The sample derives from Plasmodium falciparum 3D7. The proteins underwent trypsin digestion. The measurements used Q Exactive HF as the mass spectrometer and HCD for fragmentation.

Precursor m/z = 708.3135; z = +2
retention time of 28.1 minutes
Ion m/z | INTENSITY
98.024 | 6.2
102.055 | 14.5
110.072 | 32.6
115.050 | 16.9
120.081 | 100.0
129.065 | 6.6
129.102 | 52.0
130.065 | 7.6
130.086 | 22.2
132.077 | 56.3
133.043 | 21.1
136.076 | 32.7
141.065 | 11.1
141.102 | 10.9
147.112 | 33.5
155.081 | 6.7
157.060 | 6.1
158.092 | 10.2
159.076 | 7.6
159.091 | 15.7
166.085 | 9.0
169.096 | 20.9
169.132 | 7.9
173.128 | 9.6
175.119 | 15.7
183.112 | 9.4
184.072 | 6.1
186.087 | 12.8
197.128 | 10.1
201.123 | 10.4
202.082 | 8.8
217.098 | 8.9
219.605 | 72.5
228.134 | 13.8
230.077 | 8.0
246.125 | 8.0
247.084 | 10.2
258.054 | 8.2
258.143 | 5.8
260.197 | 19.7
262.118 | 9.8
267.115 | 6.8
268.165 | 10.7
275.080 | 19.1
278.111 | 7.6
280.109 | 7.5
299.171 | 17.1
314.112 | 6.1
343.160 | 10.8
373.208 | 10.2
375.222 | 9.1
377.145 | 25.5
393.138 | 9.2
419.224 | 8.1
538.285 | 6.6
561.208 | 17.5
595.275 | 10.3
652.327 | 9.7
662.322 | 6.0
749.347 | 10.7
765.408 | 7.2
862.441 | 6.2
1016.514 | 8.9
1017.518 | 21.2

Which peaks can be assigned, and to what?
147.112  y1
260.197  y2
375.222  y3
538.285  y4
652.327  y5
765.408  y6
275.080  b2
129.102  y1-H2O
130.086  y1-NH3
258.054  b2-NH3
247.084  a2
343.160  int. NDL
377.145  int. FND
393.138  int. NYD
120.081  imm. F
133.043  imm. C(cam)
136.076  imm. Y

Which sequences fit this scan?
NC[+57.0215]FNDLNYDIK
Chance of being right: 0.99